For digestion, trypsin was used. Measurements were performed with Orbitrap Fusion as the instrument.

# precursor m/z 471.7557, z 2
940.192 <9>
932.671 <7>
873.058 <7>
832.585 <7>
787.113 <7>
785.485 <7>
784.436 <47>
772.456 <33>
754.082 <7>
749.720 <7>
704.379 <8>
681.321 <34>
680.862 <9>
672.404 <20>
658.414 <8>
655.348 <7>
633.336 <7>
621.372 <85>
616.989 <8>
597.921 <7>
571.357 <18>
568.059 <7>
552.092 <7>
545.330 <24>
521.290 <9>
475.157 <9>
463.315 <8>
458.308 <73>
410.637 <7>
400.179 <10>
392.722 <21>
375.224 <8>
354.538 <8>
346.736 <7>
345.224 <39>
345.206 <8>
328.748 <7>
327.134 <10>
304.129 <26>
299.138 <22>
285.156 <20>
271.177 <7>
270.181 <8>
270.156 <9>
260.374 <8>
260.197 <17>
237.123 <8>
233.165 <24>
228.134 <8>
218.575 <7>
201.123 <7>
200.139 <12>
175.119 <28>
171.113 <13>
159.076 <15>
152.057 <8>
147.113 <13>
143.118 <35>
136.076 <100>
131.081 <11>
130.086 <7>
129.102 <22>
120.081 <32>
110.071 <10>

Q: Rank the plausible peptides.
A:
1. GTYYLGLR (0.99)

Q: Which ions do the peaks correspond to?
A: 131.081 [a2], 136.076 [immonium Y], 143.118 [int(LG-CO)], 159.076 [b2], 171.113 [int(LG)], 175.119 [y1], 271.177 [y2-NH3], 299.138 [int(YY-CO)], 304.129 [b3-H2O], 327.134 [int(YY)], 345.224 [y3], 392.722 [y6²⁺], 458.308 [y4], 621.372 [y5], 784.436 [y6]

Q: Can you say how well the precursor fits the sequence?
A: A theoretical m/z of 471.7558 puts the error at -0.2 ppm.

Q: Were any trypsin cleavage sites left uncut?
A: The peptide contains none.